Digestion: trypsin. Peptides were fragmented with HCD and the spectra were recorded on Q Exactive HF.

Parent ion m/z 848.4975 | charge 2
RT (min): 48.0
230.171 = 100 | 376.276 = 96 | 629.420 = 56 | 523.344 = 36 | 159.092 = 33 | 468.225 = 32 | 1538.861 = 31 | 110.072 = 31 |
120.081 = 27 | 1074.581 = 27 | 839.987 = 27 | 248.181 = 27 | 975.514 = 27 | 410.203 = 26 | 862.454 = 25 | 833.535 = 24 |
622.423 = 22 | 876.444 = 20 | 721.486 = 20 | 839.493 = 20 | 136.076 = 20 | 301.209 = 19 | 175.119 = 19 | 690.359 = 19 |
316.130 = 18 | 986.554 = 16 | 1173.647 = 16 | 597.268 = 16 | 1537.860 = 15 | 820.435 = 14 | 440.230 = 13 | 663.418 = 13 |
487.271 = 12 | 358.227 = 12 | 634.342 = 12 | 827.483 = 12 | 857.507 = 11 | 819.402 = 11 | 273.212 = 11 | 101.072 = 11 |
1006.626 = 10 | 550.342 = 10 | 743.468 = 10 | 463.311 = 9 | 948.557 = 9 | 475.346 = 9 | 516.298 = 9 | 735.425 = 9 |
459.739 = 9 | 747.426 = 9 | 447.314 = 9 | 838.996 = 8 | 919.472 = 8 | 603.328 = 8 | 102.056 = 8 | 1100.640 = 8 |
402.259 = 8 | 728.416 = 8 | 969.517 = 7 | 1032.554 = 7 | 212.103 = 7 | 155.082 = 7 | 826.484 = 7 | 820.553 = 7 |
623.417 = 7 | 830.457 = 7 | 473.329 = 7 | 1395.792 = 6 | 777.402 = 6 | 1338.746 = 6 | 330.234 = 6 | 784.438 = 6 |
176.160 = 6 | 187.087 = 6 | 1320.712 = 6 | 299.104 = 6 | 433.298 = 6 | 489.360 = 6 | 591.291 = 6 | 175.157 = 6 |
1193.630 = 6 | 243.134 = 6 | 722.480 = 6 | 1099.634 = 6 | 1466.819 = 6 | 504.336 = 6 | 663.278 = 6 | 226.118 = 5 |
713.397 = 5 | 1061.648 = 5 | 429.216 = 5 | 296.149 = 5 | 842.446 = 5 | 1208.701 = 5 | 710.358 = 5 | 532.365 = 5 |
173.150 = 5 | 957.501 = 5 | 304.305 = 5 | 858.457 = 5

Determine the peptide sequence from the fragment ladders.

The neutral mass calculated from the precursor m/z 848.4975 and charge 2+ is 1694.980 Da.

y-ion series, C-terminus onward, starting at 19.018 (water plus a proton):
y1 376.276: +357.258 = K(+229.16)
y2 523.344: +147.068 = F
y3 622.423: +99.079 = V
y4 721.486: +99.063 = V
y5 820.553: +99.067 = V
y6 1006.626: +186.073 = W
y? 1395.792: +389.166 = residues left unassigned
How far from the last y ion to MH+? 300.20 = A with the terminal +229.16

b series, read from the N-terminus, beginning at a proton (1.007):
b1 301.209: +300.202 = A with the terminal +229.16
b2 402.259: +101.050 = T
b3 516.298: +114.039 = N
b4 603.328: +87.030 = S
b5 690.359: +87.031 = S
b6 876.444: +186.085 = W
b7 975.514: +99.070 = V
b8 1074.581: +99.067 = V
b9 1173.647: +99.066 = V
b10 1320.712: +147.065 = F
How far from the last b ion to MH+ minus water? 357.27 = K(+229.16)

The peptide comes out as [TMT6plex]-ATNSSWVVVFK[TMT6plex], calculated mass 1694.976 Da.

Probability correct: 0.99
What each peak is: Imm-F 120.081 | Imm-W 159.092 | cleaved tag 230.171 | a1 273.212 | b1 301.209 | y1 376.276 | b2 402.259 | b3 516.298 | y2 523.344 | b4 603.328 | y3 622.423 | b5 690.359 | y4 721.486 | y5 820.553 | parent-18(2+) 839.493 | parent-17(2+) 839.987 | b6 876.444 | b7-18 957.501 | b7 975.514 | y6 1006.626 | b8 1074.581 | b9 1173.647 | b10 1320.712 | y10 1395.792